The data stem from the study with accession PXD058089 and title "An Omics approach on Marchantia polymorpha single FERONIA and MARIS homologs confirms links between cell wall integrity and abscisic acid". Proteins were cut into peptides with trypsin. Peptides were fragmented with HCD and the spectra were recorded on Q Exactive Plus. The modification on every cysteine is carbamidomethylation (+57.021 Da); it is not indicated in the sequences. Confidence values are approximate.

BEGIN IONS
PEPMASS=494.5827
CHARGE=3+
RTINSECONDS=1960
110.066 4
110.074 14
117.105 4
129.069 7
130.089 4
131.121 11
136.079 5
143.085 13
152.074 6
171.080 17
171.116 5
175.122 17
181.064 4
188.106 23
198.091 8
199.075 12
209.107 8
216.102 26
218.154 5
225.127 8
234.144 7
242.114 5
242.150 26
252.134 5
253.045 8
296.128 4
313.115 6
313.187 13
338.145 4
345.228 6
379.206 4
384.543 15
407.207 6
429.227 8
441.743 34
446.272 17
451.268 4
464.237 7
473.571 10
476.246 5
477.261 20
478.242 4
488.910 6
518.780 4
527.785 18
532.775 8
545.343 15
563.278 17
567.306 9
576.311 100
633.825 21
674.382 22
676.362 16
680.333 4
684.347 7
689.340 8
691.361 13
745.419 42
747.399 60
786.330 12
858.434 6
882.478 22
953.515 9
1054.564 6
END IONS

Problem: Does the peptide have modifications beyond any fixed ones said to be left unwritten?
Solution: The answer is no.

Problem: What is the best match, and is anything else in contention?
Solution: NTDPTAHAEVTAVR
Confidence: 0.99
Also possible: -

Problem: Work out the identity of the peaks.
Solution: b3-H2O 313.115, int. HAE 338.145, y3 345.228, y11^3 384.543, int. PTAH 407.207, y8^2 441.743, y4 446.272, y9^2 477.261, int. PTAHA 478.242, p-NH3^3 488.910, y10-H2O^2 518.780, y10^2 527.785, y5 545.343, y11-H2O^2 567.306, y11^2 576.311, y12^2 633.825, y6 674.382, y13^2 684.347, y7 745.419, y8 882.478, y9 953.515, y10 1054.564
Another precursor seems to contribute: LQALSTAER/2 at m/z 494.77, with b2 242.150, b3 313.187, y4 476.246, y5 563.278, y6 676.362, y7 747.399